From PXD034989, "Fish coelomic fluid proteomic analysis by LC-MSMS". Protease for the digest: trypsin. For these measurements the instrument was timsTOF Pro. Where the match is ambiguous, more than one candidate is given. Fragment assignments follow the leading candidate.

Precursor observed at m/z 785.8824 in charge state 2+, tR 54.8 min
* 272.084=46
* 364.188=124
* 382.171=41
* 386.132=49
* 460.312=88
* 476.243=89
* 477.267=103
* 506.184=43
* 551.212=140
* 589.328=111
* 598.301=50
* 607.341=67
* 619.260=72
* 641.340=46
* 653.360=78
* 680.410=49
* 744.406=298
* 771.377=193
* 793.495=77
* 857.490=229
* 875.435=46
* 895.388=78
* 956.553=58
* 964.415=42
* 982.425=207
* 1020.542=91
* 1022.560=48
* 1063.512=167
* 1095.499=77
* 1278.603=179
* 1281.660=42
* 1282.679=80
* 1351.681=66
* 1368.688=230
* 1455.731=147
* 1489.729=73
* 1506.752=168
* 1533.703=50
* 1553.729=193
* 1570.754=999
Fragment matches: 460.31 -> y4; 607.34 -> y5; 744.41 -> y6; 857.49 -> y7; 1020.54 -> y8; 1281.66 -> y10; 641.34 -> y10^2+; 1368.69 -> y11; 1455.73 -> y12; 551.21 -> b5; 964.42 -> b8; 589.33 -> y5-18; 680.41 -> y6-64; 364.19 -> y6-17^2+; 793.50 -> y7-64; 956.55 -> y8-64; 1351.68 -> y11-17; 272.08 -> b3-18; 386.13 -> b4-18; 1570.75 -> p
Likeliest peptide: DSSNFYLHM[Oxidation]SLLK - almost certain, 99%
Molecular formula: C70H107N17O22S
Monoisotopic mass: 1569.7497 Da
Precursor mass error: +0.3 ppm
Cleavages seen: 8 of 12
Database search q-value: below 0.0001
Source protein: Immunoglobulin heavy variable 9-2 (A0A8C1ZTB9)
Observed mass: 1569.750 Da
Residues the ladder does not order: N4-F5, S10-K13